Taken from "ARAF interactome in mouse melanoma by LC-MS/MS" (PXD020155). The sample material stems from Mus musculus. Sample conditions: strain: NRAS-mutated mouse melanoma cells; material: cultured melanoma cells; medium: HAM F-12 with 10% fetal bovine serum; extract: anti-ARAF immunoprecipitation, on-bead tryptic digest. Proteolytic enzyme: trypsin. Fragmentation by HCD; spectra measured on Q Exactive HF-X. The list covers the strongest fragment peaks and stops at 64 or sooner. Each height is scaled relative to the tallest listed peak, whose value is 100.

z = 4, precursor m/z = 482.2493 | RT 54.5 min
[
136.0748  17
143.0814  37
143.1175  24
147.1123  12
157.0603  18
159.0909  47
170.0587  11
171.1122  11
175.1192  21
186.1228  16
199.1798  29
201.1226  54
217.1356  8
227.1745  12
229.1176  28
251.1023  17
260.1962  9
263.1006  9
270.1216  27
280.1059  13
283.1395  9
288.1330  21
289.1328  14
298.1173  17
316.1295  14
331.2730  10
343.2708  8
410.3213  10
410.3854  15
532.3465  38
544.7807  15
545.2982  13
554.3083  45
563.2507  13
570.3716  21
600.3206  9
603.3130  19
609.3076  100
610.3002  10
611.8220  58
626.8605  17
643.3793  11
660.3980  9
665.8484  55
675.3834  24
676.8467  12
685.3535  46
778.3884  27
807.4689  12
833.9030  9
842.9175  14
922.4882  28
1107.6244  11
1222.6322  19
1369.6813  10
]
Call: AAVEWFDGKDFQGSKLK 0.99
Elemental formula: C89H132N22O26; Calculated mass: 1924.9683 Da; Precursor error: -0.1 ppm; Explained intensity: 57%; Protein: RNA-binding protein EWS (Ewsr1, Q61545); Residues: 424-440; Organism: Mus musculus; Order not fixed by the main ion series: G8-K9, G13-K15
Marked peaks: y1+ at 147.1123, y2+ at 260.1962, y5+ at 532.3465, y6+ at 660.3980, y7+ at 807.4689, y8+ at 922.4882, y10+ at 1107.6244, y10++ at 554.3083, y11+ at 1222.6322, y11++ at 611.8220, y12++ at 685.3535, y13++ at 778.3884, y14++ at 842.9175, b2+ at 143.0814, b15++ at 833.9030, y6-NH3+ at 643.3793, y10-H2O++ at 545.2982, y11-NH3++ at 603.3130, y12-NH3++ at 676.8467, int. AV-CO at 143.1175, int. AV at 171.1122, int. GK at 186.1228, int. VE-CO at 201.1226, int. VE at 229.1176, int. FD at 263.1006, int. EW-CO at 288.1330, int. EW-H2O at 298.1173, int. EW at 316.1295, immonium W at 159.0909